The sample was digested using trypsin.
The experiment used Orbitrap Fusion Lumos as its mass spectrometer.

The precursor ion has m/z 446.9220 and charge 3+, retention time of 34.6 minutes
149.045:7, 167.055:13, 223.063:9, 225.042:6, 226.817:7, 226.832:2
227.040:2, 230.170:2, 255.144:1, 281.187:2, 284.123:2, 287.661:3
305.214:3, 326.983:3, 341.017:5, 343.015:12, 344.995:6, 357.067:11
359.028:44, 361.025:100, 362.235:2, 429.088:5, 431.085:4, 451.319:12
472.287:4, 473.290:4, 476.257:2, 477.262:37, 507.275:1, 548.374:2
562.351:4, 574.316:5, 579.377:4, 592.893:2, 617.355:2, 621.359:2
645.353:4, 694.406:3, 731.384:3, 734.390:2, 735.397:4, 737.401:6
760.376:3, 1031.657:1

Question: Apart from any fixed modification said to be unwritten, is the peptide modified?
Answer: Yes. The peptide carries the following: a TMTpro tag on the N-terminus and a TMTpro tag on K7.

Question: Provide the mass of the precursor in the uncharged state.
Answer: 1337.744 Da; that is (m/z − 1.00728) times 3.

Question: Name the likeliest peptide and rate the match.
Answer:
#1 (tmtpro)-GDPADQK(tmtpro) (confidence 0.99)

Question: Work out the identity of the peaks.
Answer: 284.123: int DPA, 305.214: intact tag, 362.235: b1, 451.319: y1, 477.262: b2, 562.351: y2-NH3, 574.316: b3, 579.377: y2, 617.355: a4, 645.353: b4, 694.406: y3, 760.376: b5

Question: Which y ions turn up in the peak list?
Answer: y1, y2 and y3.

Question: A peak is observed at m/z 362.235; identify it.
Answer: Assignment for m/z 362.235: b1, i.e. the first residue (G), charge 1+.

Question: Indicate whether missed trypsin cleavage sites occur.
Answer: Zero.

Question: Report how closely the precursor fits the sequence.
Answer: The mass error is +0.4 ppm, as the calculated m/z is 446.9218.